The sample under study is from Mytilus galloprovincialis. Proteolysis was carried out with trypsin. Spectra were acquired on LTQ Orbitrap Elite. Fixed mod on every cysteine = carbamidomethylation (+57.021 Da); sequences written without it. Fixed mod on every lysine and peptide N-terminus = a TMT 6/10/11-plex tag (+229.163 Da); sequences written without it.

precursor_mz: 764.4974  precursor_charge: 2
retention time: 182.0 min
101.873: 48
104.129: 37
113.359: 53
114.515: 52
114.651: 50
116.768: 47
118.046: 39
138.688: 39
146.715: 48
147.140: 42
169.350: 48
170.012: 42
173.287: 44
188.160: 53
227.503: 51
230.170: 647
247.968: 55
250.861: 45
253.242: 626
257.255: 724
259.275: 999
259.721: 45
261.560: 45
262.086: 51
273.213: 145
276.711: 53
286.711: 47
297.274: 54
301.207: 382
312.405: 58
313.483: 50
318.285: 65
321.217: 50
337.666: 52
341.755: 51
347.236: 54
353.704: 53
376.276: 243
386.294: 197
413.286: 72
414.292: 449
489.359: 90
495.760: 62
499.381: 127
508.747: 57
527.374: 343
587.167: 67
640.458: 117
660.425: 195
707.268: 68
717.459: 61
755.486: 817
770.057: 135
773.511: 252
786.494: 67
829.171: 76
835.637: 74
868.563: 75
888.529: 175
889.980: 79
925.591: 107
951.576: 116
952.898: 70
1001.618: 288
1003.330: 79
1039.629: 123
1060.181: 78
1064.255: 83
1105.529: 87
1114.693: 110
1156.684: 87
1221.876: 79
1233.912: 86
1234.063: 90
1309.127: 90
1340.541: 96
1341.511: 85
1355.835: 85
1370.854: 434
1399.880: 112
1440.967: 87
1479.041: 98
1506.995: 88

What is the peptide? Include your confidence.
{"ALILDLGNLK": "high, 99%"}

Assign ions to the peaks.
whole tag at 230.170, a1+ at 273.213, b1+ at 301.207, y1+ at 376.276, a2+ at 386.294, b2+ at 414.292, y2+ at 489.359, a3+ at 499.381, b3+ at 527.374, b4+ at 640.458, y4+ at 660.425, b5+ at 755.486, y5+ at 773.511, b6+ at 868.563, y6+ at 888.529, b7+ at 925.591, y7+ at 1001.618, b8+ at 1039.629, y8+ at 1114.693

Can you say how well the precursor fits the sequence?
Calculation gives m/z 764.4974, hence an error of +0.1 ppm.

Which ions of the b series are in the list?
b1, b2, b3, b4, b5, b6, b7 and b8.

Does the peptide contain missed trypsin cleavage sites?
None.

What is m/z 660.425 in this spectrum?
The identity of the m/z 660.425 peak is y4+: the last 4 residues (GNLK), charge 1+.